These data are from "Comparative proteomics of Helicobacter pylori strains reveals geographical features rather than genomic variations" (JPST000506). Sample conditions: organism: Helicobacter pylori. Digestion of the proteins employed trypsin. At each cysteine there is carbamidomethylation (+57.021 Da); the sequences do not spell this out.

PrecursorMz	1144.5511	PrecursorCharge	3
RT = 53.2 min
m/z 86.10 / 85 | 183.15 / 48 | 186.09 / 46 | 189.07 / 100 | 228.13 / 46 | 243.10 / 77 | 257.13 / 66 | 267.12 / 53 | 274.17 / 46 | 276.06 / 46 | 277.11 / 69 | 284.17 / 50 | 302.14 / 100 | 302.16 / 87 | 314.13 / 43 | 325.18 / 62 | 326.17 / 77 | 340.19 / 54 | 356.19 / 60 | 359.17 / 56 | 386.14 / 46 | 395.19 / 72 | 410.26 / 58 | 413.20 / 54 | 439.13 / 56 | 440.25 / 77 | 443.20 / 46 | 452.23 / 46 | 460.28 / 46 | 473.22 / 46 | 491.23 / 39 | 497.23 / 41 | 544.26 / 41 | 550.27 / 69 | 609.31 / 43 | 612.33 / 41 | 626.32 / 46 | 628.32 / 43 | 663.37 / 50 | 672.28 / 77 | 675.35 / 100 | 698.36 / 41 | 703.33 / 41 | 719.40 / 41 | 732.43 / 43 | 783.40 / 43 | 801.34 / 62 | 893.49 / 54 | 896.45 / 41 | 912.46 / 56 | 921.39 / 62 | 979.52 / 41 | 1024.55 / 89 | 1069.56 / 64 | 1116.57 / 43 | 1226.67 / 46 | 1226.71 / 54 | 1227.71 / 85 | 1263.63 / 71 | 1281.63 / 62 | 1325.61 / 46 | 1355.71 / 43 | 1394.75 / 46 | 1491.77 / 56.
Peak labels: y(2) +HK = 284.17, y(4) +HE = 550.27, y(5) +L = 663.37, y(8) +LTF = 1024.55, y(11) +LEQ = 1394.75, b(2) +GM = 189.07, b(3) +I = 302.16, y(10)-H2O = 1263.63, y(12)-NH3 = 1491.77
Candidate: GMILGQALDCYFENTPLNLEQLTFLHEHK
Conf.: probable, 90%
Modified residues: only the fixed ones
Calculated monoisotopic mass: 3430.6690 Da
Mass error: -10.9 ppm
Bond coverage: 7 of 28
Measured neutral mass: 3430.631 Da
Order not fixed by the main ion series: G1-M2, L4-N18, L19-Q21, L22-F24, H26-E27, H28-K29